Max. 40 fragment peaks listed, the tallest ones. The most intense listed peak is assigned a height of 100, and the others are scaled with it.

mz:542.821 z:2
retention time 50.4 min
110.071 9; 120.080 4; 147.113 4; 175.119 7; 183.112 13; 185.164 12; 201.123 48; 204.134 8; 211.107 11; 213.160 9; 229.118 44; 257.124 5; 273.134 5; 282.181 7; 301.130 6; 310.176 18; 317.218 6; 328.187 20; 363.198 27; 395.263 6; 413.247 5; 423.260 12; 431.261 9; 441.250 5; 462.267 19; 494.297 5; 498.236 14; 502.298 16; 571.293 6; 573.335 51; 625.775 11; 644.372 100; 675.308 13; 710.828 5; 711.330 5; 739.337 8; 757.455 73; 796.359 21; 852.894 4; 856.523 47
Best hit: EVVLAAANIGK
Certainty: firm, 99%
Modifications: none
Chemical formula: C48H85N13O15
Intensity explained: 72%
Backbone bonds with an ion: 9 of 10
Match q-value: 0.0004
Stretches of unproven order: E1-V2
Explained peaks:
y1 147.113
int. VL-28 185.164
a2 201.123
y2 204.134
b2-18 211.107
int. VL 213.160
b2 229.118
int. AAN 257.124
b3-18 310.176
y3 317.218
b3 328.187
y4-18 413.247
b4-18 423.260
y4 431.261
b5-18 494.297
y5 502.298
y6 573.335
y7 644.372
y8 757.455
y9 856.523

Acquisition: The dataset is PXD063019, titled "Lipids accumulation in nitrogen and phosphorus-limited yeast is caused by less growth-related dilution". The study's record names Yarrowia lipolytica and Rhodotorula toruloides. Recorded for this sample: strain: IFO0880; material: cells; method: label-free data-dependent acquisition, Orbitrap Fusion Lumos. Digestion: trypsin. Fragmentation type: HCD.